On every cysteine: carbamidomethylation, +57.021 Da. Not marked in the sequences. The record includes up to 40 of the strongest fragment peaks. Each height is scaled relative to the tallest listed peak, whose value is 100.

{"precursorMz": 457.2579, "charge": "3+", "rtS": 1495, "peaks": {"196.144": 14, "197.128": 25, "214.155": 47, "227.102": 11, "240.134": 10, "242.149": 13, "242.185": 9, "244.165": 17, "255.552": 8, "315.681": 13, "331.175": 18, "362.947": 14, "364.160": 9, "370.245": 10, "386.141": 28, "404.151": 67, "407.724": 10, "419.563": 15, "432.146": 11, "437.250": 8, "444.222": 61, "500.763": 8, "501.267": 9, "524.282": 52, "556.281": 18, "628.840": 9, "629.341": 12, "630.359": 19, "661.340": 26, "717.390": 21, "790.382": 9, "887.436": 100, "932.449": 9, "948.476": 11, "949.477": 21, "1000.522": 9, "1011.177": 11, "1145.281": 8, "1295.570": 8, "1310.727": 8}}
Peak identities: y(3) = 437.250, y(4) = 524.282, y(5) = 661.340, y(5) 2+ = 331.175, y(6) = 790.382, y(7) = 887.436, y(7) 2+ = 444.222, y(8) = 1000.522, y(8) 2+ = 500.763, y(10) 2+ = 628.840, y(10) 3+ = 419.563, b(2) = 242.185, b(3) = 370.245, y(9)-NH3 2+ = 556.281, int QI-CO = 214.155, int PE = 227.102, int QI = 242.149, int PEH = 364.160, y(8) 2+ 13C = 501.267, y(10) 2+ 13C = 629.341
Putative IDs:
1. LKQIPEHSVYR (high)
PTMs: none
Molecular formula: C62H100N18O17
Precursor mass error: +0.4 ppm
Precursor neutral mass: 1368.752 Da
Stretches of unproven order: V9-R11

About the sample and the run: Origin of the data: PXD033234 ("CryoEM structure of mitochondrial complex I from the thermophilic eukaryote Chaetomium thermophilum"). organism=Thermochaetoides thermophila. Recorded for this sample: material: purified mitochondrial complex I. Digestion was done with trypsin. Run on Orbitrap Fusion Lumos, fragmented with HCD.